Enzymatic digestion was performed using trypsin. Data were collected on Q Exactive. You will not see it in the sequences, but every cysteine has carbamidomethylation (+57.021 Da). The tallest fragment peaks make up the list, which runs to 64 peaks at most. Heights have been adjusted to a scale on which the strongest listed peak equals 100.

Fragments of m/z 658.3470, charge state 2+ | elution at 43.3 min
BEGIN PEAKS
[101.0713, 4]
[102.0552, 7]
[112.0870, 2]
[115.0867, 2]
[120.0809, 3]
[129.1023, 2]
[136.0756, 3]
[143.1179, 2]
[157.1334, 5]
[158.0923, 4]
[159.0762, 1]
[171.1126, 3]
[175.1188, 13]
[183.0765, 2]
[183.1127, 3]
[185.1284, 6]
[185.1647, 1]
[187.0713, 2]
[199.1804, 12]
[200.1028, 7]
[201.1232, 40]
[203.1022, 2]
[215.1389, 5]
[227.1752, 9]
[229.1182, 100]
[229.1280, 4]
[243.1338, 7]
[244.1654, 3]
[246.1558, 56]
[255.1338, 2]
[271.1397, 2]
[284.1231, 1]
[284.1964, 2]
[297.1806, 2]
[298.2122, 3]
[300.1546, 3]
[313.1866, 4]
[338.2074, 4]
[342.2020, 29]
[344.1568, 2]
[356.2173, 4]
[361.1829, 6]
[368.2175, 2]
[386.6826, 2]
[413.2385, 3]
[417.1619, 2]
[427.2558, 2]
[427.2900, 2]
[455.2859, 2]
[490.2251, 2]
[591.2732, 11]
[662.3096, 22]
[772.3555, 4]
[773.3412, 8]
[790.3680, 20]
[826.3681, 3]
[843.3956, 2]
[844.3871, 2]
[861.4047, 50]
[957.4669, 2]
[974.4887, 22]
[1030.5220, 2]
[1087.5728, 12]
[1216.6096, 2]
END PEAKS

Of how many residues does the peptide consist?
Residue count: 12.

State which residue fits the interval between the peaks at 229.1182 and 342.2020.
The gap amounts to 113.0838; the matching residue is leucine or isoleucine (L/I) at residue mass 113.0841.

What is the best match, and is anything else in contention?
1. VELLAQATEDAR 0.99

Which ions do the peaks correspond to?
[(229.1182, "b2"), (246.1558, "y2"), (861.4047, "y8"), (201.1232, "a2"), (342.2020, "b3"), (662.3096, "y6"), (974.4887, "y9"), (790.3680, "y7"), (175.1188, "y1"), (1087.5728, "y10"), (199.1804, "internal LL-CO"), (591.2732, "y5"), (227.1752, "internal LL"), (773.3412, "y7-NH3"), (243.1338, "internal EL"), (200.1028, "internal AQ"), (102.0552, "Imm-E"), (185.1284, "internal LA"), (361.1829, "y3"), (215.1389, "internal EL-CO"), (157.1334, "internal LA-CO"), (101.0713, "Imm-Q"), (356.2173, "internal ELL"), (772.3555, "y7-H2O"), (338.2074, "internal ELL-H2O"), (313.1866, "internal LAQ"), (158.0923, "y1-NH3"), (229.1280, "y2-NH3"), (298.2122, "internal LLA"), (490.2251, "y4"), (386.6826, "y7-H2O^2"), (271.1397, "internal AQA"), (455.2859, "b4"), (344.1568, "y3-NH3"), (427.2558, "internal ELLA"), (427.2900, "a4"), (417.1619, "internal ATED"), (112.0870, "Imm-R-NH3"), (957.4669, "y9-NH3"), (1216.6096, "y11"), (187.0713, "internal DA"), (843.3956, "y8-H2O"), (159.0762, "internal DA-CO")]

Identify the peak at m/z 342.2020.
The ion b3 accounts for m/z 342.2020: the first 3 residues (VEL), charge 1+.

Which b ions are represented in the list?
b2, b3 and b4.